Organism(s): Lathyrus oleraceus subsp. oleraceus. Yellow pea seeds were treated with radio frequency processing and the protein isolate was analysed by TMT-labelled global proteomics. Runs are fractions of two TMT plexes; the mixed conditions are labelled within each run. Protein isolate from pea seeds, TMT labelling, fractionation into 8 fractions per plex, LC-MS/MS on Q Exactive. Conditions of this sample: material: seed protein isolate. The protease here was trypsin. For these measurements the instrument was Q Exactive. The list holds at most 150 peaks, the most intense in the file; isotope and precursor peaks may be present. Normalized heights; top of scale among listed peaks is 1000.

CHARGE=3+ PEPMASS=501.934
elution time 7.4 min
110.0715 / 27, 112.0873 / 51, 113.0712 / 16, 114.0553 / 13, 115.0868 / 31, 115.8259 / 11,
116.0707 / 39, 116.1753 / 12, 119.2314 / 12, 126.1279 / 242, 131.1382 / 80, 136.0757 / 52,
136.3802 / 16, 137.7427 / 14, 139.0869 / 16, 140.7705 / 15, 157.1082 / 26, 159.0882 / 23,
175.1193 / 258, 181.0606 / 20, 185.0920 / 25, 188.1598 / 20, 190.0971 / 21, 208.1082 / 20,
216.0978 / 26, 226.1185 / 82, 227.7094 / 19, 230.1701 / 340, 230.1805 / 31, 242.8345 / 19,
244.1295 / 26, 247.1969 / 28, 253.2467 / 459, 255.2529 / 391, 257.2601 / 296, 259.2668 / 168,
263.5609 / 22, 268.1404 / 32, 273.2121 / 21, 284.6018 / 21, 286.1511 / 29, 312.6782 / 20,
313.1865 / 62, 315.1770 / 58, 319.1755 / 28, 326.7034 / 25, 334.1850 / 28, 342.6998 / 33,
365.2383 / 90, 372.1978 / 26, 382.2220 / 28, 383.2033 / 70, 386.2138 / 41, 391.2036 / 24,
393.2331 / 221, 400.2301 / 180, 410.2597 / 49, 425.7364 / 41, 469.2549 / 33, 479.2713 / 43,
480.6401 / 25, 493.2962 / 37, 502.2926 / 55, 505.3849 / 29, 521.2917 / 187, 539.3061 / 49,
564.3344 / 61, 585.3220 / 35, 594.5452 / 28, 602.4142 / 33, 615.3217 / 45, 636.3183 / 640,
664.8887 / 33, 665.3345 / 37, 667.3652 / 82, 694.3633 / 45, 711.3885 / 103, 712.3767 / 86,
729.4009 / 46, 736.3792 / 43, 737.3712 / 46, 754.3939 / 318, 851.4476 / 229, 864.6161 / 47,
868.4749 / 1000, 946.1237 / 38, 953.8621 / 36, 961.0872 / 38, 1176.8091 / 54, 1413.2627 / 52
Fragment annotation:
mz,ion
175.1193,y1 +R
400.2301,y3 +PQ
342.6998,y5^2+ +QR
386.2138,y6^2+ +S
868.4749,y7 +P
393.2331,b1 +(tmt)-Y
521.2917,b2 +Q
636.3183,b3 +D
665.3345,b9^2+
157.1082,y1-18
286.1511,y2-17
382.2220,y3-18
383.2033,y3-17
539.3061,y4-17
667.3652,y5-17
334.1850,y5-17^2+
754.3939,y6-17
851.4476,y7-17
425.7364,y7-18^2+
365.2383,a1
493.2962,a2
185.0920,internal PS
216.0978,internal SQ
226.1185,internal PQ
372.1978,internal SQR
469.2549,internal PSQR
694.3633,internal PSQRPQ
112.0873,R-17 immonium
136.0757,Y immonium
230.1701,tag ion
126.1279,reporter
131.1382,reporter
Best match: (tmt)-YQDPSQRPQR
Confidence: firm
Molecular formula: C61[13C]4H103N20[15N]O20
Explained intensity: 60%
Bond coverage: 7 of 9
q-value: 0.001
Precursor neutral mass: 1502.780 Da
Order taken from the database: Q6-R7, P8-Q9